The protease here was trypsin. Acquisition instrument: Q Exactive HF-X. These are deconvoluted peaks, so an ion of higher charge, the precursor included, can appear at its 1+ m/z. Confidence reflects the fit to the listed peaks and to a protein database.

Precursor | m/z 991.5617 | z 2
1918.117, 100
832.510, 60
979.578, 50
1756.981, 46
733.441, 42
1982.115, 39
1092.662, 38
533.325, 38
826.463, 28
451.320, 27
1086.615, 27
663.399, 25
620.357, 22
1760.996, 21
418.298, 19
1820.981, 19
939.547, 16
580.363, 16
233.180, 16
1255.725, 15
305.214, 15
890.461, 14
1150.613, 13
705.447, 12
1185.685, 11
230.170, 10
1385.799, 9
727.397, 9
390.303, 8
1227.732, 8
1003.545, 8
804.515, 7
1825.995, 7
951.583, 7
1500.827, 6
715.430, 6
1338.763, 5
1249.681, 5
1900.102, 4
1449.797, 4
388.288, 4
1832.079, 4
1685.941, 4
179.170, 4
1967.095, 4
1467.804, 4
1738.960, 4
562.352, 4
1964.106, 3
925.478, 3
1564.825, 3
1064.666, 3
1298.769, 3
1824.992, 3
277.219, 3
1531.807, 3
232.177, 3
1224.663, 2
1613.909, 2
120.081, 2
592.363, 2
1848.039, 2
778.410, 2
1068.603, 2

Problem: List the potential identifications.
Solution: [TMTpro]-LDSLVFLYM[Oxidation]EK[TMTpro]
Est. probability: 99%
Not ruled out: none

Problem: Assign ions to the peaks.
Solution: y1 451.320; y2 580.363; y3 727.397; y4 890.461; y5 1003.545; y6 1150.613; y7 1249.681; y9 1449.797; y10 1564.825; b1 418.298; b2 533.325; b3 620.357; b4 733.441; b5 832.510; b6 979.578; b7 1092.662; b8 1255.725; b10 1531.807; y2-H2O 562.352; y3-CH4SO 663.399; y4-CH4SO 826.463; y5-CH4SO 939.547; y6-CH4SO 1086.615; y7-CH4SO 1185.685; y8-CH4SO 1298.769; y9-CH4SO 1385.799; y10-CH4SO 1500.827; b4-H2O 715.430; b9-CH4SO 1338.763; b10-CH4SO 1467.804; a1 390.303; a3 592.363; a4 705.447; a5 804.515; a6 951.583; a7 1064.666; a8 1227.732; precursor 1982.115; F immonium 120.081; whole tag 305.214

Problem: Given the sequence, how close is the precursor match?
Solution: Using the theoretical m/z of 991.5618, one obtains an error of -0.1 ppm.

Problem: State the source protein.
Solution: Prolargin isoform X1 (PRELP, A0A9F5ITW7), residues 174 to 184.